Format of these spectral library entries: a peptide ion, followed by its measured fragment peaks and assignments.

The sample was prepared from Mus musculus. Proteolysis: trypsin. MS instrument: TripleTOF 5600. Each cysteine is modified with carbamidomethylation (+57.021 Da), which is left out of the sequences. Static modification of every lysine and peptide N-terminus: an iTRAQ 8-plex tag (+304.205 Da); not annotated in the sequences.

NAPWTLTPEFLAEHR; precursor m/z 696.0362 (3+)
110.07 (21)(immonium H)  130.07 (37)  143.10 (12)  145.10 (10)  160.09 (17)  171.06 (13)  175.12 (25)(y1)  197.13 (8)  199.11 (15)  201.18 (18)
219.19 (10)  227.10 (31)(int(PE))  256.14 (10)(int(PW-CO))  284.14 (11)(int(PW))  305.21 (10)  312.18 (33)(y2)  367.18 (11)  374.17 (12)(int(PEF))  419.25 (64)(b1)  434.25 (15)
462.29 (20)(a2)  490.28 (100)(b2)  512.25 (24)(y4)  587.34 (13)(b3)  625.33 (19)(y5)  727.40 (31)  745.41 (17)  772.41 (64)(y6)  773.45 (11)  830.44 (9)
856.46 (36)(b5-H2O)  874.46 (16)(b5)  901.43 (16)  901.46 (12)(y7)  987.55 (16)(b6)  998.47 (30)  998.50 (95)(y8)  998.54 (22)  1099.56 (15)(y9)  1212.63 (14)(y10)
How sure: 0.99

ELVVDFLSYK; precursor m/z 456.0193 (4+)
103.05 (13)  105.07 (38)  110.07 (50)  122.10 (14)  136.07 (52)(immonium Y)  141.09 (14)  143.11 (8)  145.10 (11)  171.06 (8)  187.12 (10)
201.18 (32)  203.18 (15)  205.19 (8)  215.10 (19)(int(VD))  215.12 (8)  219.19 (21)  223.11 (13)  233.13 (19)  235.11 (21)(int(DF-CO))  263.10 (8)(int(DF))
304.23 (11)  305.20 (13)  305.21 (15)  379.71 (8)  393.72 (13)  434.25 (100)(b1)  436.25 (23)  451.31 (45)(y1)  519.33 (11)  535.31 (8)
547.34 (66)(b2)  614.37 (11)(y2)  614.39 (9)  618.41 (8)(a3)  646.41 (26)(b3)  649.36 (55)  701.41 (11)(y3)  745.47 (8)(b4)  786.43 (8)  860.50 (21)(b5)
How sure: 0.99

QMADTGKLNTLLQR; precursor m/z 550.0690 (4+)
110.07 (54)  136.07 (15)  139.09 (14)  141.09 (28)  143.10 (35)  145.10 (20)  145.11 (15)  147.10 (19)  153.11 (35)  158.08 (15)
159.10 (15)  160.09 (65)  162.09 (25)  170.12 (14)  171.05 (15)  174.13 (25)  175.12 (31)(y1)  201.18 (84)  203.18 (28)  219.19 (36)
221.19 (24)  305.21 (43)(intact tag)  323.22 (27)  388.25 (16)  404.28 (14)  406.25 (13)  420.24 (21)  433.27 (100)(b1)  440.27 (16)  451.32 (30)
508.33 (13)  519.32 (15)  564.32 (28)(b2)  630.41 (18)(y5)  636.36 (14)  727.41 (14)(b8(2+))  735.43 (17)  744.43 (29)(y6)  750.37 (14)(b4)  857.53 (15)(y7)
How sure: 0.99